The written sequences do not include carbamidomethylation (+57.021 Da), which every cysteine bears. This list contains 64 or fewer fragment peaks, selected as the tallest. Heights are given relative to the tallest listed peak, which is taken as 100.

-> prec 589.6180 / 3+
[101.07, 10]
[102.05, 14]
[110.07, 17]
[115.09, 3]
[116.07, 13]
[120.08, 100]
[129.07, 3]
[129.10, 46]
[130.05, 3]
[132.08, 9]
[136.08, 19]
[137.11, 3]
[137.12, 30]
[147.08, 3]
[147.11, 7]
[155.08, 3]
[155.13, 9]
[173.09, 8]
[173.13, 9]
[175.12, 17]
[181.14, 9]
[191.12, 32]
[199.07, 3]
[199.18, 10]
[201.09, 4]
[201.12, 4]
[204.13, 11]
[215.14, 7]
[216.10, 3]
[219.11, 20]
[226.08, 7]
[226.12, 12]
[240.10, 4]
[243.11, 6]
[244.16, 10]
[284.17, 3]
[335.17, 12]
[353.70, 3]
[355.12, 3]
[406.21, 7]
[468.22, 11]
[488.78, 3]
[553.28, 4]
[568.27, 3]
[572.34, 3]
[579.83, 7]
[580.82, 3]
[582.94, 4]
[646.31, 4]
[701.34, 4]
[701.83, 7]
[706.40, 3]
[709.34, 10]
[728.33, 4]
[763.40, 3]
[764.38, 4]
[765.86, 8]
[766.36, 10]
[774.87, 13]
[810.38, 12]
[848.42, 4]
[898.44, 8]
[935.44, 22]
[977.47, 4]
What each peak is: 147.11 -> y1, 204.13 -> y2, 335.17 -> y3, 406.21 -> y4, 848.42 -> y8, 977.47 -> y9, 553.28 -> y10++, 646.31 -> y12++, 774.87 -> y14++, 810.38 -> y15++, 219.11 -> b2, 129.10 -> y1-H2O, 701.34 -> y13-H2O++, 701.83 -> y13-NH3++, 765.86 -> y14-H2O++, 766.36 -> y14-NH3++, 191.12 -> a2, 101.07 -> immonium Q, 102.05 -> immonium E, 120.08 -> immonium F
Best candidate: FAEQDAKEEANKAMGK
How sure: secure
Also possible: n/a
Chemical formula: C74H119N21O27S
Theoretical neutral mass: 1765.8305 Da
Mass error: +0.9 ppm
Backbone bonds with an ion: 10 of 15
Protein's organism: Homo sapiens
Precursor neutral mass: 1765.832 Da
Order taken from the database: E3-Q4, D5-A6, E9-K12

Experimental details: The biological material was derived from Homo sapiens. The protein sample was treated with trypsin for digestion. Ion dissociation was performed by HCD.